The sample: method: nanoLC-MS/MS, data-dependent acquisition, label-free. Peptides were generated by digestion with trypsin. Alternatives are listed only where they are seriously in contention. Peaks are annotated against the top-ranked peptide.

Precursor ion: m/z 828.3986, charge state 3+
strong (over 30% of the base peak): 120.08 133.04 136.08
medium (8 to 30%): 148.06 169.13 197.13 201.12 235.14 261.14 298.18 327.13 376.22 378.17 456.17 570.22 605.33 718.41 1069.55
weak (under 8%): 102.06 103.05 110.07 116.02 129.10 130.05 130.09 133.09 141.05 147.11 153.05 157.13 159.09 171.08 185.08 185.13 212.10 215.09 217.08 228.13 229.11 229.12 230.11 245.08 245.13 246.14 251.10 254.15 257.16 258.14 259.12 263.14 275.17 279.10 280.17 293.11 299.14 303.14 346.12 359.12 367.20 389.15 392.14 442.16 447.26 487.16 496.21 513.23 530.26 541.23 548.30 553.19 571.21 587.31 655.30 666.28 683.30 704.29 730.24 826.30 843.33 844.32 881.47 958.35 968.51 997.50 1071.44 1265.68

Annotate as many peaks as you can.
147.11	y1
275.17	y2
376.22	y3
447.26	y4
548.30	y5
605.33	y6
718.41	y7
881.47	y8
968.51	y9
1069.55	y10
1265.68	y12
229.12	b2
389.15	b3
844.32	b7
958.35	b8
1071.44	b9
129.10	y1-18
130.09	y1-17
257.16	y2-18
258.14	y2-17
587.31	y6-18
826.30	b7-18
201.12	a2
169.13	internal PV-28
197.13	internal PV
212.10	internal PN
217.08	internal DE-28
228.13	internal NI
230.11	internal TQ
245.08	internal DE
245.13	internal FP
251.10	internal SY
280.17	internal PVT-18
298.18	internal PVT
327.13	internal PND
359.12	internal NDE
456.17	internal PNDE
487.16	internal C[+57.0215]PND
570.22	internal PNDEN
683.30	internal PNDENI
102.06	imm E
120.08	imm F
133.04	imm C(cam)
136.08	imm Y

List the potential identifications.
DIC[+57.0215]PNDENIFPVTSYIGTATQK
Assignment confidence: secure, 99%
Could also be: none close